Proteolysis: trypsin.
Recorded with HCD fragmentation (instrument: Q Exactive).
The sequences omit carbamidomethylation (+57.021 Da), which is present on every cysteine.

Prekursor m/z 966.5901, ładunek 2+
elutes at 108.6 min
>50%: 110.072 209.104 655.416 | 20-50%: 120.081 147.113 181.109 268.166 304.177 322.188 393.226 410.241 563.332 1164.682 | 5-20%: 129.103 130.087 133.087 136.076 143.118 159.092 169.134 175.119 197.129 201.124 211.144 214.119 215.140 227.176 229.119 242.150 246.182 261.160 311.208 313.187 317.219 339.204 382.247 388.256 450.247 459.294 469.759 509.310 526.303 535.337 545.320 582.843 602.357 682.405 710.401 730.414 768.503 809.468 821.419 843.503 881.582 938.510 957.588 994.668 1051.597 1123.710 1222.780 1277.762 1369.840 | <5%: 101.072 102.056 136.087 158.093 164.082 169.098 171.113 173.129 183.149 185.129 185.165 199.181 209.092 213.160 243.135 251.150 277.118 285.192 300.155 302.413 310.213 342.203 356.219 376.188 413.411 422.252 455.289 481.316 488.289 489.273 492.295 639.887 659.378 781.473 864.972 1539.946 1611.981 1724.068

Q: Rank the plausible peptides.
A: HALAGLFVEILIPVAAAVK, 99%

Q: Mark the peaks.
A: 147.11 -> y1 | 246.18 -> y2 | 317.22 -> y3 | 388.26 -> y4 | 459.29 -> y5 | 655.42 -> y7 | 768.50 -> y8 | 881.58 -> y9 | 994.67 -> y10 | 1123.71 -> y11 | 1222.78 -> y12 | 1369.84 -> y13 | 1539.95 -> y15 | 1724.07 -> y17 | 209.10 -> b2 | 322.19 -> b3 | 393.23 -> b4 | 450.25 -> b5 | 563.33 -> b6 | 710.40 -> b7 | 809.47 -> b8 | 938.51 -> b9 | 469.76 -> b9 2+ | 1051.60 -> b10 | 526.30 -> b10 2+ | 1164.68 -> b11 | 582.84 -> b11 2+ | 1277.76 -> b12 | 129.10 -> y1-H2O | 130.09 -> y1-NH3 | 304.18 -> b3-H2O | 545.32 -> b6-H2O | 181.11 -> a2 | 422.25 -> a5 | 535.34 -> a6 | 682.41 -> a7 | 781.47 -> a8 | 957.59 -> precursor-H2O 2+ | 143.12 -> internal-GL-CO | 169.13 -> internal-PV-CO | 171.11 -> internal-GL | 183.15 -> internal-IP-CO | 185.13 -> internal-AL | 197.13 -> internal-PV | 199.18 -> internal-IL-CO | 201.12 -> internal-VE-CO | 211.14 -> internal-IP | 214.12 -> internal-AAA | 215.14 -> internal-EI-CO | 227.18 -> internal-IL | 229.12 -> internal-VE | 242.15 -> internal-LAG | 243.14 -> internal-EI | 261.16 -> internal-LF | 268.17 -> internal-PVA | 310.21 -> internal-IPV | 313.19 -> internal-ALAG | 339.20 -> internal-PVAA | 342.20 -> internal-VEI | 356.22 -> internal-EIL | 376.19 -> internal-FVE | 410.24 -> internal-PVAAA | 455.29 -> internal-VEIL | 489.27 -> internal-LFVE | 509.31 -> internal-PVAAAV | 102.06 -> E immonium | 110.07 -> H immonium | 120.08 -> F immonium

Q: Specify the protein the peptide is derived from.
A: Protein furry homolog-like (FRYL, O94915), residues 263 to 281.

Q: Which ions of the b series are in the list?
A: b2, b3, b4, b5, b6, b7, b8, b9, b10, b11 and b12.

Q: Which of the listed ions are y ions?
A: y1, y2, y3, y4, y5, y7, y8, y9, y10, y11, y12, y13, y15 and y17.